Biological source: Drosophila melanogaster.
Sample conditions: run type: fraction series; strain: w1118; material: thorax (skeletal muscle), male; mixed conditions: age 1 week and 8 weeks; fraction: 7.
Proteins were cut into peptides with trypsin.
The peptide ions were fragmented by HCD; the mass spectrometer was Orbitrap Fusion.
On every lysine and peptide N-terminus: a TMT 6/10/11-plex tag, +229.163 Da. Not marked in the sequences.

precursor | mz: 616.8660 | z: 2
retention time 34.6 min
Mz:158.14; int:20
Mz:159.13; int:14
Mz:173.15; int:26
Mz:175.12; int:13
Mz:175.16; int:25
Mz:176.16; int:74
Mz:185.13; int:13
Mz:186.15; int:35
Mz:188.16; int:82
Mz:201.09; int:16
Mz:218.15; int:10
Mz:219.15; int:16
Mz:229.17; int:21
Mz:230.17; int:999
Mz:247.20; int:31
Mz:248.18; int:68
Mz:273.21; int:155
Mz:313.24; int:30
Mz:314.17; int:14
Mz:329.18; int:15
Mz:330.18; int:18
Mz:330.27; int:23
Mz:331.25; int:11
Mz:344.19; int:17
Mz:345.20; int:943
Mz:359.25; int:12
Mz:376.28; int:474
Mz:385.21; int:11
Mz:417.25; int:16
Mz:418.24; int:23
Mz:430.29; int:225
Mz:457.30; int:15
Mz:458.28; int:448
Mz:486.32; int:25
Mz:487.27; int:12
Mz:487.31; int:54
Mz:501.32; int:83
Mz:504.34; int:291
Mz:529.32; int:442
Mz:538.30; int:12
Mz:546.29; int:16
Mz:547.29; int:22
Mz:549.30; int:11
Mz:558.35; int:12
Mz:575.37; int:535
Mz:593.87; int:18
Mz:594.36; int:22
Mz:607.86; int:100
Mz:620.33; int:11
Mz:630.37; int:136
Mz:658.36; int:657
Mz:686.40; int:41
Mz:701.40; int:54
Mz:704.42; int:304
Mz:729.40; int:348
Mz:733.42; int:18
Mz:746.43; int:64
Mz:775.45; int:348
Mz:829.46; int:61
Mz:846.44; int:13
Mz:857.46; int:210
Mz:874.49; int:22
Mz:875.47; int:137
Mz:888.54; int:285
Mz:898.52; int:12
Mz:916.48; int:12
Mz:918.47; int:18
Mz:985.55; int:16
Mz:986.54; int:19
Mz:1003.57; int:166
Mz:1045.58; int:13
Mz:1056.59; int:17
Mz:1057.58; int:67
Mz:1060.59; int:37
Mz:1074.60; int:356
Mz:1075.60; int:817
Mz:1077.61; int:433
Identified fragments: y1 +K (376.28); y2 +Q (504.34); y3 +A (575.37); y4 +E (704.42); y5 +A (775.45); y6 +L (888.54); b1 +D (345.20); b2 +L (458.28); b3 +A (529.32); b4 +E (658.36); b5 +A (729.40); b6 +Q (857.46); y1-NH3 (359.25); y2-H2O (486.32); y2-NH3 (487.31); y3-NH3 (558.35); y4-H2O (686.40); a2 (430.29); a3 (501.32); a4 (630.37); a5 (701.40); a6 (829.46); precursor-H2O 2+ (607.86); int(LA) (185.13); int(AE) (201.09); int(LAE) (314.17); int(LAEA) (385.21); cleaved tag (230.17)
Best hit: DLAEAQK
Confidence: 99%
Modified residues: only the fixed ones
Elemental formula: C48[13C]8H95N11[15N]2O17
Precursor mass error: -0.3 ppm
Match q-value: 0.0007
Stretches of unproven order: none